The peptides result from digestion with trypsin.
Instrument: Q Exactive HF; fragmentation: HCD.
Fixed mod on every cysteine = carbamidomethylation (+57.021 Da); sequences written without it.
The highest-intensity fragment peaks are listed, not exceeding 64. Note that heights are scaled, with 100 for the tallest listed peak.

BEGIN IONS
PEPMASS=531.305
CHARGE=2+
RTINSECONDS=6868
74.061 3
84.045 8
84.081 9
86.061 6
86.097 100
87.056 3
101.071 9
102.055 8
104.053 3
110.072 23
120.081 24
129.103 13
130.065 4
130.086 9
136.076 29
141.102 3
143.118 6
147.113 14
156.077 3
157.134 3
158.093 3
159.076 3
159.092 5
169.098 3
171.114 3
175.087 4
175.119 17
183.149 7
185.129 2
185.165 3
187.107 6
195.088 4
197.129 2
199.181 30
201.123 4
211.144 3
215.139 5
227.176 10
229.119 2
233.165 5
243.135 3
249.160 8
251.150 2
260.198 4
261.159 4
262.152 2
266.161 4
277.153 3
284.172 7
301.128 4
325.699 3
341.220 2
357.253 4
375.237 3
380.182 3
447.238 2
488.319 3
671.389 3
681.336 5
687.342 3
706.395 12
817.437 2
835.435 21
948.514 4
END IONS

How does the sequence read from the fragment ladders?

With m/z 531.305 and charge 2+, the precursor has a neutral mass of 1060.595 Da.

y-ion ladder, read starting at the C-terminus, from H2O plus a proton (19.018):
y1 175.119: +156.101 = R
y2 262.152: +87.033 = S
y3 375.237: +113.085 = L/I
y4 488.319: +113.082 = L/I
y6 706.395: +218.076 = tentatively A + M(+15.99), or M + S, order unknown
y7 835.435: +129.040 = E
y8 948.514: +113.079 = L/I
Spacing between the final y ion and MH+: 113.09 = L/I

The steps fix LLE(218.076 Da)LLSR, where a mass stands for residues that they leave open. Leu and Ile weigh the same, so both are written L.

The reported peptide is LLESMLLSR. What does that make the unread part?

218.076: SM, 218.073 by calculation
The whole peptide comes to 1060.595 Da, against 1060.595 measured.

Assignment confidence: secure
Interpreted peaks: y1 at 175.12, y2 at 262.15, y3 at 375.24, y4 at 488.32, y6 at 706.40, y7 at 835.44, y8 at 948.51, b2 at 227.18, y1-NH3 at 158.09, a2 at 199.18, internal LS at 201.12, internal LE-CO at 215.14, internal LE at 243.14, immonium E-H2O at 84.05, immonium L/I at 86.10, immonium E at 102.06, immonium M at 104.05